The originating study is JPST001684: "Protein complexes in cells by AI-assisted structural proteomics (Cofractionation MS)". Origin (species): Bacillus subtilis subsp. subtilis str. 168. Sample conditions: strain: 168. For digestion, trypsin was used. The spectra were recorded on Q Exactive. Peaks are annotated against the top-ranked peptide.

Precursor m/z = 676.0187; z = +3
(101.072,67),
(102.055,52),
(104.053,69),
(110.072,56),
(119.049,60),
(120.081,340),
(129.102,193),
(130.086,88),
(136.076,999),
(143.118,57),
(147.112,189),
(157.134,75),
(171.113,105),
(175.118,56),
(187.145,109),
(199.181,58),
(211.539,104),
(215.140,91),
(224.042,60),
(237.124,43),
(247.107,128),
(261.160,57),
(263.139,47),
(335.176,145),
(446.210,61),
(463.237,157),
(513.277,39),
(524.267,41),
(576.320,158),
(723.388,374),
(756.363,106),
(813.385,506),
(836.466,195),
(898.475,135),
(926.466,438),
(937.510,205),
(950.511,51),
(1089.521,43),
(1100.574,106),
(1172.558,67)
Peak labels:
  147.11 y1
  335.18 y3
  463.24 y4
  576.32 y5
  723.39 y6
  836.47 y7
  937.51 y8
  1100.57 y9
  513.28 b4
  756.36 b6
  813.39 b7
  926.47 b8
  1089.52 b9
  129.10 y1-H2O
  130.09 y1-NH3
  446.21 y4-NH3
  1172.56 b10-H2O
  898.48 a8
  143.12 int. GL-CO
  171.11 int. GL
  187.15 int. TL-CO
  215.14 int. TL
  261.16 int. LF
  101.07 imm Q
  102.06 imm E
  104.05 imm M
  120.08 imm F
  136.08 imm Y
Suggested sequence: RLNEQDGLYTLFLQGMK (confident)
PTMs: none | Molecular formula: C90H144N24O27S | Monoisotopic mass: 2025.0353 Da | Precursor mass error: -0.5 ppm | Explained intensity: 87% | Cleavages seen: 11 of 16 | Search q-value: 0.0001 | Source protein: Altronate oxidoreductase (uxaB, O34354) | Order not fixed by the main ion series: R1-E4, Q5-D6, G15-M16